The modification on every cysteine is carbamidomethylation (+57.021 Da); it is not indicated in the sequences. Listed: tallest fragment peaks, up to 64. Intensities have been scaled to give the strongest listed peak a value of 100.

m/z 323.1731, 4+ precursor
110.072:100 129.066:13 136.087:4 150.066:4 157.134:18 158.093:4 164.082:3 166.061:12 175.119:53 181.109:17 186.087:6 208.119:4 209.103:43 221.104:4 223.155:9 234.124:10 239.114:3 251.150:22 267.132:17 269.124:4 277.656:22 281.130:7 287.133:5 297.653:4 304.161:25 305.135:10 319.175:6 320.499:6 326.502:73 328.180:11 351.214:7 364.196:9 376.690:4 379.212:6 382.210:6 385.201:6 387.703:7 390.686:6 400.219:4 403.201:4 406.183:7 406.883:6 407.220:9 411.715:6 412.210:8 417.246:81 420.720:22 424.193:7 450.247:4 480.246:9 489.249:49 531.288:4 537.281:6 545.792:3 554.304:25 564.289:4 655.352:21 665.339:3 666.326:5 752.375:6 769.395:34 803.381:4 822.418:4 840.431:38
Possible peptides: {"AGAIHANTHLER": "99%"}
Elemental formula: C54H88N20O17; Error: -0.3 ppm; Protein: Ret finger protein-like 4B (RFPL4B, Q6ZWI9); Position in protein: 186-197; Order not fixed by the main ion series: none
Matched peaks:
110.07,immonium H
129.07,b2
158.09,y1-NH3
175.12,y1
181.11,internal-HA-CO
186.09,internal-AN
209.10,internal-HA
221.10,internal-TH-H2O
223.16,internal-IH-CO
239.11,internal-TH
251.15,internal-IH
277.66,y4^2+
287.13,y2-NH3
304.16,y2
319.18,y5-H2O^2+
326.50,y8^3+
328.18,y5^2+
364.20,y9^3+
376.69,y6-NH3^2+
379.21,internal-GAIH
385.20,y6^2+
400.22,y3-NH3
406.88,y11^3+
411.72,y7-H2O^2+
412.21,y7-NH3^2+
417.25,y3
420.72,y7^2+
424.19,internal-HANT
450.25,b5
480.25,y8-H2O^2+
489.25,y8^2+
537.28,y4-NH3
545.79,y9^2+
554.30,y4
655.35,y5
752.38,y6-NH3
769.40,y6
822.42,y7-H2O
840.43,y7

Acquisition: In terms of species, the sample is from Homo sapiens. The peptides come from proteins digested with trypsin. Fragmentation mode: HCD.